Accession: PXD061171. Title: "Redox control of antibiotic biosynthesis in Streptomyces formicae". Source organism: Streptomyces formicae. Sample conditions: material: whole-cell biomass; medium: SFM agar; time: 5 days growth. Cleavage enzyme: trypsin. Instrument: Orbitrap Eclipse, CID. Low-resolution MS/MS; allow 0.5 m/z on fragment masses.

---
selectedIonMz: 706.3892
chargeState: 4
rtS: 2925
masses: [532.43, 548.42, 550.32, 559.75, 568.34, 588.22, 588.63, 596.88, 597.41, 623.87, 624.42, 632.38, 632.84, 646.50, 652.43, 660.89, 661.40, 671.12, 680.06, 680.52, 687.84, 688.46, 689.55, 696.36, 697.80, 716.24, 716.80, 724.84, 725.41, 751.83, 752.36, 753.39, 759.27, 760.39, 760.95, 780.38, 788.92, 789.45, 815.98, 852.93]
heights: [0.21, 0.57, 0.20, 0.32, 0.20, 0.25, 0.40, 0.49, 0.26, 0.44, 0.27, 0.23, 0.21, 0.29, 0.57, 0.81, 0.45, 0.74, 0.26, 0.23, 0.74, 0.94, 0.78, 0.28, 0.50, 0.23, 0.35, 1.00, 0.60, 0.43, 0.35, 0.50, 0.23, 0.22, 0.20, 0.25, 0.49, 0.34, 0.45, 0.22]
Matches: {"(+304.21)-SASAGVGVGGAGAGAGAGAGTGSVSRPK(+304.21)": "90%"}
Modifications: a TMTpro tag on the N-terminus and a TMTpro tag on K28
Formula: C105[13C]14H202N34[15N]4O40
Monoisotopic mass: 2821.5292 Da
Precursor error: -0.5 ppm
Share of listed intensity explained: 24%
Cleavages seen: 9 of 27
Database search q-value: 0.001
Protein match: Thymidylate kinase (tmk, A0A291QD58)
Protein positions: 875-902
Taxon: Streptomyces formicae
Peptide ends: one end was not made by the enzyme
Assignments: y2 at 548.42, b3 at 550.32, y10 2+ at 632.38, b14 2+ at 652.43, b15 2+ at 687.84, b17 2+ at 751.83, y15 2+ at 788.92, b19 2+ at 815.98, y17 2+ at 852.93